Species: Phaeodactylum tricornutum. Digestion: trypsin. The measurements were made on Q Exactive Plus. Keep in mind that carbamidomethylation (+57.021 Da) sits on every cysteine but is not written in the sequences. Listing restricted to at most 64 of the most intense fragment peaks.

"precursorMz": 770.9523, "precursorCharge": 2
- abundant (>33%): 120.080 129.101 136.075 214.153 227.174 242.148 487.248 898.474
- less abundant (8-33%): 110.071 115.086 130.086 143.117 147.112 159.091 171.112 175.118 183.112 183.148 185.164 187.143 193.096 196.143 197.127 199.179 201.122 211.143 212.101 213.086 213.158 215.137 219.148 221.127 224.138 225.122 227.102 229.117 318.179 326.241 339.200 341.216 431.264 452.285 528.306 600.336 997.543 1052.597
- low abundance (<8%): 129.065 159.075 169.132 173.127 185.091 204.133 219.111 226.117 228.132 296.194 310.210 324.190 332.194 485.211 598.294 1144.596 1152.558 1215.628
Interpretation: ILVAFVPCINLGPK, 99%
Chemical formula: C73H121N17O17S
Calculated mass: 1539.8847 Da
Precursor mass error: +3.5 ppm
Bond coverage: 7 of 13
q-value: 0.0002
Observed mass: 1539.890 Da
Order taken from the database: P7-I9, N10-P13
Labelled peaks: y1 147.112, y5 528.306, y8 898.474, y9 997.543, y10 1144.596, b2 227.174, b3 326.241, y1-H2O 129.101, y1-NH3 130.086, a2 199.179, internal VAF 318.179, internal INL 341.216, internal LVAF 431.264, internal PCIN 485.211, internal PCINL 598.294, imm(F) 120.080